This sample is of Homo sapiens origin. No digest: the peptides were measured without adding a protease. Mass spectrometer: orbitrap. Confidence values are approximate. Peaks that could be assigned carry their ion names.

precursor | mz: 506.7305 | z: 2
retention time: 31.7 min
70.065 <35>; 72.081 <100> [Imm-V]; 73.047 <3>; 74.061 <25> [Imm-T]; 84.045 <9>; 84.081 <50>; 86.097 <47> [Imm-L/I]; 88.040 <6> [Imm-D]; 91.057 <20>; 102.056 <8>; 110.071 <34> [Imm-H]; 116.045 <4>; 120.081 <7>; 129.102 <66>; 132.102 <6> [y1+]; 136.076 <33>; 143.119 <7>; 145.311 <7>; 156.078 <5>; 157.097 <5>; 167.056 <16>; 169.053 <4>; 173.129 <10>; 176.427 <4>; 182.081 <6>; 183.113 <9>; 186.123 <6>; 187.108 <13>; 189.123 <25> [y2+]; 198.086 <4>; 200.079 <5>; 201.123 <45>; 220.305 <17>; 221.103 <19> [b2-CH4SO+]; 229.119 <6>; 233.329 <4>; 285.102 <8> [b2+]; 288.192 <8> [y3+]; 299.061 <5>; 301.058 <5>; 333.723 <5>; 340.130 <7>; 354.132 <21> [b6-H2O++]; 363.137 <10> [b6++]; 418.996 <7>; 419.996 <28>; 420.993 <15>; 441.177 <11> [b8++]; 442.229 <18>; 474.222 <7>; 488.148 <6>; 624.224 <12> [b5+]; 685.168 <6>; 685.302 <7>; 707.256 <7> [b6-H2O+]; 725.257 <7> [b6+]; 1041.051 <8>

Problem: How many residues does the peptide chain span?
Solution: The peptide is 9 residues long.

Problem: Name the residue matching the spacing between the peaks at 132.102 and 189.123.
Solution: It works out to 57.021, which fits glycine (G) (residue mass 57.021).

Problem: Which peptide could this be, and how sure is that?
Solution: M(ox)HSDHTVGL
Probability: 95%

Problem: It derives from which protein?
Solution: 5' exonuclease Apollo (DCLRE1B, Q9H816), residues 32 to 40.

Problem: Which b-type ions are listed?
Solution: b2, b5, b6 and b8.

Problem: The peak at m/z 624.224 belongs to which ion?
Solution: The m/z 624.224 peak is b5+, meaning the first 5 residues (MHSDH), charge 1+.